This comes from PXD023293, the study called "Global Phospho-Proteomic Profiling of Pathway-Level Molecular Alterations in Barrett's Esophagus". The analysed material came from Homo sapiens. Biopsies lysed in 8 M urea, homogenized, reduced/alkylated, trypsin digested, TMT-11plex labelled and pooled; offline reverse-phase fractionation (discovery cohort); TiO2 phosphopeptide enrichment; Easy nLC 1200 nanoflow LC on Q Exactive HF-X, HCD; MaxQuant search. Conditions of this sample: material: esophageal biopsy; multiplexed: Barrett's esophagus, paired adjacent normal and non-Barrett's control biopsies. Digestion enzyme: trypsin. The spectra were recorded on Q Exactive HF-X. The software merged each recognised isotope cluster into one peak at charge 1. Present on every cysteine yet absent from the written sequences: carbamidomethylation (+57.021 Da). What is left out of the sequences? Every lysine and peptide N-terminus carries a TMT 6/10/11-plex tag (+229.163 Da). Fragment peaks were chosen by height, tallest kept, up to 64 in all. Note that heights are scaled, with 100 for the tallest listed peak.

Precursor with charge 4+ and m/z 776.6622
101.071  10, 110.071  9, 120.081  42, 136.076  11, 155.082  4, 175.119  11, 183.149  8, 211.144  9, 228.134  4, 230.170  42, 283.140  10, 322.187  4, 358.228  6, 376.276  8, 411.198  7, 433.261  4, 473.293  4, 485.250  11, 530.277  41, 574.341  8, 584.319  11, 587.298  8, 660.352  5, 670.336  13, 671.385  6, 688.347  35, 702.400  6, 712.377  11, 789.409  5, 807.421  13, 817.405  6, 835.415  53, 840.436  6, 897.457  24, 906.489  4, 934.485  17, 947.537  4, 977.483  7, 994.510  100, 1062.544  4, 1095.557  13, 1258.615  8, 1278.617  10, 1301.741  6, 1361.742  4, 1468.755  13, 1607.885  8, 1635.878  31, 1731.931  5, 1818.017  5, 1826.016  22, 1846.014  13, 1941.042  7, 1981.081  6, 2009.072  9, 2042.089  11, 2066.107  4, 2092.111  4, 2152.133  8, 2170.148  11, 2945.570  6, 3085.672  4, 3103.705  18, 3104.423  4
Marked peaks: [(175.119, "y1+ +R"), (322.187, "y2+ +F"), (485.250, "y3+ +Y"), (584.319, "y4+ +V"), (712.377, "y5+ +Q"), (840.436, "y6+ +Q"), (897.457, "y7+ +G"), (994.510, "y8+ +P"), (1095.557, "y9+ +T"), (1258.615, "y10+ +Y"), (1468.755, "y12+ +PL"), (1826.016, "y13+ +K"), (1941.042, "y14+ +D"), (2042.089, "y15+ +T"), (2170.148, "y16+ +Q"), (358.228, "b1+ +Q"), (530.277, "b3+ +GN[Deamidated]"), (587.298, "b4+ +G"), (688.347, "b5+ +T"), (835.415, "b6+ +F"), (934.485, "b7+ +V"), (1062.544, "b8+ +Q"), (1278.617, "b10+ +TD"), (1635.878, "b11+ +K"), (1846.014, "b13+ +PL"), (2009.072, "b14+ +Y"), (977.483, "y8-NH3+"), (2152.133, "y16-H2O+"), (670.336, "b5-H2O+"), (817.405, "b6-H2O+"), (2092.111, "b15-H2O+"), (660.352, "a5+"), (807.421, "a6+"), (906.489, "a7+"), (1607.885, "a11+"), (1818.017, "a13+"), (1981.081, "a14+"), (155.082, "int PG"), (183.149, "int PL-CO"), (211.144, "int PL"), (228.134, "int VQ"), (283.140, "int PGQ"), (411.198, "int PGQQ"), (473.293, "int DK"), (574.341, "int TDK"), (702.400, "int QTDK"), (101.071, "immonium Q"), (120.081, "immonium F"), (136.076, "immonium Y"), (230.170, "whole tag")]
Call: QGN[Deamidated]GTFVQTDKPLYTPGQQVYFR 0.98
PTMs: deamidation on N3 | Theoretical neutral mass: 3102.6180 Da | Error: +0.5 ppm | Intensity explained: 90% | Cleavages seen: 20 of 22 | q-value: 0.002 | Organism: Homo sapiens | Neutral mass: 3102.620 Da | Stretches of unproven order: G2-N3, P12-L13